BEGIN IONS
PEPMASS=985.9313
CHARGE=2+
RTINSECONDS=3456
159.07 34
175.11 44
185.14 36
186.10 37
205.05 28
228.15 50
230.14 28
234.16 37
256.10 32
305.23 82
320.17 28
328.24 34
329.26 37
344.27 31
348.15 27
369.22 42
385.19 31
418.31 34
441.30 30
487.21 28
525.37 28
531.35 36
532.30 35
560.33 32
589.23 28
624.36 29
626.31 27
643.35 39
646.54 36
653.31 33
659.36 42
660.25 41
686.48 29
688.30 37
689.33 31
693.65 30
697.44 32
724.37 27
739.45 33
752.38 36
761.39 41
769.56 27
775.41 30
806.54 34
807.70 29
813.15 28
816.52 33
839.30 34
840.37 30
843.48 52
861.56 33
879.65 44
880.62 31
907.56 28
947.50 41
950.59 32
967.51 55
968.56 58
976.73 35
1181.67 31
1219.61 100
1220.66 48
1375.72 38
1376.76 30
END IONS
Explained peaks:
ion	m/z
immonium W	159.07
b2	205.05
y2	234.16
y3	305.23
b3	320.17
y4	418.31
y5	531.35
y6	646.54
b6	653.31
y13^2+	688.30
a7	724.37
b7	752.38
y7	761.39
b8	839.30
y8	947.50
p-H2O^2+	976.73
y11	1219.61
y11 isotope	1220.66
y13	1375.72
y13 isotope	1376.76
Leading candidate: M[Oxidation]GDM[Oxidation]EGVSNAWDDLIASK
Reliability: very high
Elemental formula: C81H127N21O32S2
Theoretical neutral mass: 1969.8397 Da
Share of listed intensity explained: 35%
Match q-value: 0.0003
Protein: Kinetoplast polyadenylation/uridylation factor 1 (10C8.390, Q587F7)
Position in protein: 654-671
Neutral mass: 1969.848 Da
Stretches of unproven order: M1-G2, M4-E5, N9-A10, S17-K18

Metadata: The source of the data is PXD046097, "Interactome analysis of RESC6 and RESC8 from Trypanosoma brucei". The sample was prepared from Trypanosoma brucei. enzyme=trypsin. The instrument in this experiment was Orbitrap Fusion Lumos; ions were fragmented by HCD. MS2 resolution: low (0.5 m/z tolerance).